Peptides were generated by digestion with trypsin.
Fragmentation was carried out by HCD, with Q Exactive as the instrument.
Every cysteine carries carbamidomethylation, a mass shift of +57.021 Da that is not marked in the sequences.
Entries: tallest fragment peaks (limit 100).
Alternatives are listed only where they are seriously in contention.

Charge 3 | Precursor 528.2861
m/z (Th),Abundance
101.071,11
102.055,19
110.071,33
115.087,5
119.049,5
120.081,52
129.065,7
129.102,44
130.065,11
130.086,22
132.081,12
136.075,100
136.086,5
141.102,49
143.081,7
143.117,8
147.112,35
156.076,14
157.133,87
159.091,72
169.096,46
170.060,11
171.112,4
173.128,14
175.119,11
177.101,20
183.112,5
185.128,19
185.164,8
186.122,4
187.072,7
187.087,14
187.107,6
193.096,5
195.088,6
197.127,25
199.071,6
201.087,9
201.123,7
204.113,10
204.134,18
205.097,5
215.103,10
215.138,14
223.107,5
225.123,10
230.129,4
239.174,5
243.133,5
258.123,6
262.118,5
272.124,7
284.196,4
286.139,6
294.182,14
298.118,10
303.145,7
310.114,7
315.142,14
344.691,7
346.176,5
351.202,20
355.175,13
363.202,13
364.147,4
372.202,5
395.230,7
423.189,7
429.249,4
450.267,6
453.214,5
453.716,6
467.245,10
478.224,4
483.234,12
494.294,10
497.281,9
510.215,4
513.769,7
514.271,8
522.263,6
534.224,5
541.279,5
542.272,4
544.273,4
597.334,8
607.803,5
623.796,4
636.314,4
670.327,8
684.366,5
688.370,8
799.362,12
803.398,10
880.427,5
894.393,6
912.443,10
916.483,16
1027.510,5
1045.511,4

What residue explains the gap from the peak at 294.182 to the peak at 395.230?
Observed 101.048, residue mass 101.048, matched to threonine (T).

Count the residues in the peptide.
14 residues.

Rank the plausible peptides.
1. AIPAWQIDGHVTFK: 99%

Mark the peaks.
157.133 is a2+; 159.091 is Imm-W; 120.081 is Imm-F; 129.102 is y1-H2O+; 147.112 is y1+; 110.071 is Imm-H; 130.086 is y1-NH3+; 185.128 is b2+; 916.483 is y8+; 294.182 is y2+; 355.175 is int. PAW; 483.234 is int. PAWQ; 101.071 is Imm-Q; 494.294 is y4+; 803.398 is y7+; 688.370 is y6+; 514.271 is y9-H2O++ 13C; 513.769 is y9-H2O++; 310.114 is int. DGH; 344.691 is y6++; 395.230 is y3+; 286.139 is int. IDG; 1027.510 is y9-NH3+

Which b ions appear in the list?
b2.